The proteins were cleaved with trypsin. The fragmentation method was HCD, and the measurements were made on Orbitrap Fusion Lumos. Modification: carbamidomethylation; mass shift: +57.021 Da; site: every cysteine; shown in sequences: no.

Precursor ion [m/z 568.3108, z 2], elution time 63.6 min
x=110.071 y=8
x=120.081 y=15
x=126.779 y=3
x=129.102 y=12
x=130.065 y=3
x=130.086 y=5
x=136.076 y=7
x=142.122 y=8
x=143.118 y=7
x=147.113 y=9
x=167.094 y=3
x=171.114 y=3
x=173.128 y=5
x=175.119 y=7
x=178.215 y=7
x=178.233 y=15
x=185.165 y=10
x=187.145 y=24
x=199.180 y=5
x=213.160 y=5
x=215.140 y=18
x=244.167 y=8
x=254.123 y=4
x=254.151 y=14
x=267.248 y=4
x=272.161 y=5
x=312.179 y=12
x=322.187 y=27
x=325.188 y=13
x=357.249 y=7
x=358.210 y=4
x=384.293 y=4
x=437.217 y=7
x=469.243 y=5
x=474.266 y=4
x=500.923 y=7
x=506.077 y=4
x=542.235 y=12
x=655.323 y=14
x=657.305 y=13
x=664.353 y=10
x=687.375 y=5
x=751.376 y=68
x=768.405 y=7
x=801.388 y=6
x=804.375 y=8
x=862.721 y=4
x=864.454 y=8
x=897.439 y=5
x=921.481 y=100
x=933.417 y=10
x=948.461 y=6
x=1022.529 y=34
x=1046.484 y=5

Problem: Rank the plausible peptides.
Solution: {"ITGISNIDFR": "near certain, 99%"}

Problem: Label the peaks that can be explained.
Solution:
- y(8), 921.481
- y(6), 751.376
- y(9), 1022.529
- y(2), 322.187
- a(2), 187.145
- b(2), 215.140
- immonium F, 120.081
- b(3)-H2O, 254.151
- y(5), 664.353
- a(3), 244.167
- y(7), 864.454
- internal-GI-CO, 143.118
- y(1), 175.119
- y(3), 437.217
- b(3), 272.161
- internal-GI, 171.114

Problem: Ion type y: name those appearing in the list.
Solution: y1, y2, y3, y5, y6, y7, y8 and y9.

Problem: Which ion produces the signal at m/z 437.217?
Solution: m/z 437.217 = y(3); the last 3 residues (DFR), charge 1+.

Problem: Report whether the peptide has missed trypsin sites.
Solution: No.